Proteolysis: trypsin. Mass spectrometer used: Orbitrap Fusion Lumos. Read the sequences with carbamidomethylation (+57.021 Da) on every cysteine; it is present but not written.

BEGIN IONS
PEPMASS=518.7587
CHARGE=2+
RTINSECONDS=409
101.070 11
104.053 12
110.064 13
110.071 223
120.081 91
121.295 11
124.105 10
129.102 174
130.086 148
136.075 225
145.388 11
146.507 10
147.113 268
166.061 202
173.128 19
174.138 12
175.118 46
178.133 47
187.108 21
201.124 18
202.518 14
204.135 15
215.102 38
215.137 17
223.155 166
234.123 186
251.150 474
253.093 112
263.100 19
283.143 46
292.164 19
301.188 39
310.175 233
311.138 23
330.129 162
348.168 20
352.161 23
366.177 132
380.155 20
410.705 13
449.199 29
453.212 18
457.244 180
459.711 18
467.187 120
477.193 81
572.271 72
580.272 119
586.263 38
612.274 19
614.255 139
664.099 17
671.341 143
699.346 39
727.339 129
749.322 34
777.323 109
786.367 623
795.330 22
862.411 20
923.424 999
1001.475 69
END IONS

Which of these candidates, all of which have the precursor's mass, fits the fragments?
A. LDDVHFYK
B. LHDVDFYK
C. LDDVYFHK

B fits best.

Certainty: 0.99
Annotation: 110.07 (imm(H)), 120.08 (imm(F)), 129.10 (y1-H2O), 130.09 (y1-NH3), 136.08 (imm(Y)), 147.11 (y1), 187.11 (int DV-CO), 215.10 (int DV), 223.16 (a2), 251.15 (b2), 253.09 (int HD), 263.10 (int DF), 283.14 (int FY-CO), 292.16 (y2-H2O), 310.18 (y2), 311.14 (int FY), 330.13 (int DVD), 348.17 (b3-H2O), 352.16 (int HDV), 366.18 (b3), 453.21 (y7-H2O++), 457.24 (y3), 467.19 (int HDVD), 572.27 (y4), 580.27 (b5), 671.34 (y5), 699.35 (a6), 727.34 (b6), 786.37 (y6), 923.42 (y7)